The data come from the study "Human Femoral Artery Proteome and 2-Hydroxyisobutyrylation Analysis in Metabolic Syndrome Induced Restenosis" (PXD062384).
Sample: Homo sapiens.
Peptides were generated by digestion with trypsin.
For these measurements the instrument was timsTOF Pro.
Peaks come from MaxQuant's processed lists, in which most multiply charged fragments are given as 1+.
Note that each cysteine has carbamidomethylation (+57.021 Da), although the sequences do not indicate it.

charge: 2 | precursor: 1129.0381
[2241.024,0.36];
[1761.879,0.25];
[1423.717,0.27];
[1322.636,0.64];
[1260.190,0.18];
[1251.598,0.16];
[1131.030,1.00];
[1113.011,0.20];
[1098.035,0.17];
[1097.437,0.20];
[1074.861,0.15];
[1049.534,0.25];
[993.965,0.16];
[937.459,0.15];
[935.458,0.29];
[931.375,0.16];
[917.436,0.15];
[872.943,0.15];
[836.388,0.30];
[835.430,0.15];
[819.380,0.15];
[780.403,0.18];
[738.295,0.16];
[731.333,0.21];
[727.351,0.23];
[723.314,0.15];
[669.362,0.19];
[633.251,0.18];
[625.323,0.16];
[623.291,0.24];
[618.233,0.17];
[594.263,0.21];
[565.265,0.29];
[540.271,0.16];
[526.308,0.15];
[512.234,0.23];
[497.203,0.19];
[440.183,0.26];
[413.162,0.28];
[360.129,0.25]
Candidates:
- FYEGPELVADSN(+0.98)VVLDTTMR - 40%
Matched peaks:
mz,ion
623.291,y5
835.430,y7 +VL
1049.534,y9 +N(+0.98)V
1251.598,y11 +DS
1322.636,y12 +A
440.183,b3 +FYE
497.203,b4 +G
594.263,b5 +P
723.314,b6 +E
836.388,b7 +L
935.458,b8 +V
917.436,b8-18
625.323,internal PELVAD